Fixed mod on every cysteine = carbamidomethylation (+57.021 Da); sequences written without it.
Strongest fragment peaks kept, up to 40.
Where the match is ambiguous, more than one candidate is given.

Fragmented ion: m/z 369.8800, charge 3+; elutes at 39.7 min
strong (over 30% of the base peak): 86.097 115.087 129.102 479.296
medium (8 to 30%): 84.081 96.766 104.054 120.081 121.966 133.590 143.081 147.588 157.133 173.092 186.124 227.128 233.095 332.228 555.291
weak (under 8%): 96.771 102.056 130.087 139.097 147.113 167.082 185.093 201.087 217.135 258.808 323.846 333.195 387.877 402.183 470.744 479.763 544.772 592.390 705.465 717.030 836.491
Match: AAEMLLFGKK - 99%
Mods: none | Theoretical neutral mass: 1106.6158 Da | Share of listed intensity explained: 63% | Bond coverage: 5 of 9 | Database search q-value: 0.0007 | Precursor neutral mass: 1106.618 Da | Order not fixed by the main ion series: E3-M4, G8-K9
Explained peaks:
147.113 y1+
332.228 y3+
479.296 y4+
705.465 y6+
143.081 b2+
129.102 y1-H2O+
130.087 y1-NH3+
115.087 a2+
173.092 AE-CO internal
186.124 GK internal
201.087 AE internal
84.081 immonium K-NH3
86.097 immonium L/I
102.056 immonium E
104.054 immonium M
120.081 immonium F

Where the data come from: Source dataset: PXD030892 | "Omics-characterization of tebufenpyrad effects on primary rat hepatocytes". The sample originates from Rattus norvegicus. Conditions of this sample: treatment: vehicle (DMSO); dose: 0 µM (1% DMSO); time: 24 h. Digestion enzyme: trypsin. Data acquired on Q Exactive.